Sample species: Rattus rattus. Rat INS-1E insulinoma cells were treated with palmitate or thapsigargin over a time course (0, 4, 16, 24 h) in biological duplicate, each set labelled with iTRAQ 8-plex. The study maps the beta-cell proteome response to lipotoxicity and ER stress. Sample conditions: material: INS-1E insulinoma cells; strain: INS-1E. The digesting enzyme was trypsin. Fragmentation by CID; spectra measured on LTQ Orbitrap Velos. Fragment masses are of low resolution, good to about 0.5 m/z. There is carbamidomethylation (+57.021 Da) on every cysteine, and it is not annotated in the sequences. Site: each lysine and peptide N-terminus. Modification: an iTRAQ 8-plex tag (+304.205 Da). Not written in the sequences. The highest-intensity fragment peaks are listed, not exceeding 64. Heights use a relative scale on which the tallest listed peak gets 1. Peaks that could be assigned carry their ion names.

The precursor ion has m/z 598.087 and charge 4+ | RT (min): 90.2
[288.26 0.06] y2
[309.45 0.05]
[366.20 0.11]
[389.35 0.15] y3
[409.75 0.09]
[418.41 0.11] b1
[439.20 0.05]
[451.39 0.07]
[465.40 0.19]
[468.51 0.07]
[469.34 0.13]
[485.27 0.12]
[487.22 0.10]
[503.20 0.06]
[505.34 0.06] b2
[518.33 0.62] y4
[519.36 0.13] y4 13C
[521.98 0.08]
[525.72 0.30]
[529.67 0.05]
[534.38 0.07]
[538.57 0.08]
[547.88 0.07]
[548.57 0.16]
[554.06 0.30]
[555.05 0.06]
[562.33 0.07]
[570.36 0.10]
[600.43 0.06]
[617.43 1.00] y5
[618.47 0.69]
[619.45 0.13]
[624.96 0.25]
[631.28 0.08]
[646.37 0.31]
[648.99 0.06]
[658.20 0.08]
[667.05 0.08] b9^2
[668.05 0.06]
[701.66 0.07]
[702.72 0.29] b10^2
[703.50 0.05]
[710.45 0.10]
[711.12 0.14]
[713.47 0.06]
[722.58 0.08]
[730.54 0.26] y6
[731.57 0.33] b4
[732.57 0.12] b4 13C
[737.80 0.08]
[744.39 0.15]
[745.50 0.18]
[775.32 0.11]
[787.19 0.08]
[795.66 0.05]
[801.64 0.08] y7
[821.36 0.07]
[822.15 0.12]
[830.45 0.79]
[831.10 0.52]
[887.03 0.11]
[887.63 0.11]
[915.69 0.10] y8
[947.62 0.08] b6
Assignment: LSLLSEEQQAANALVETIR
Assignment confidence: 99%
Mods: only the fixed ones | Monoisotopic mass: 2388.3167 Da | Matched intensity: 33% | Bonds covered: 13 of 18 | Source protein: RCG23015, isoform CRA_a (rCG_23015, A6KRC4) | Residues: 872-890 | Neutral mass: 2388.319 Da | Order taken from the database: S5-E6, E7-Q9, I18-R19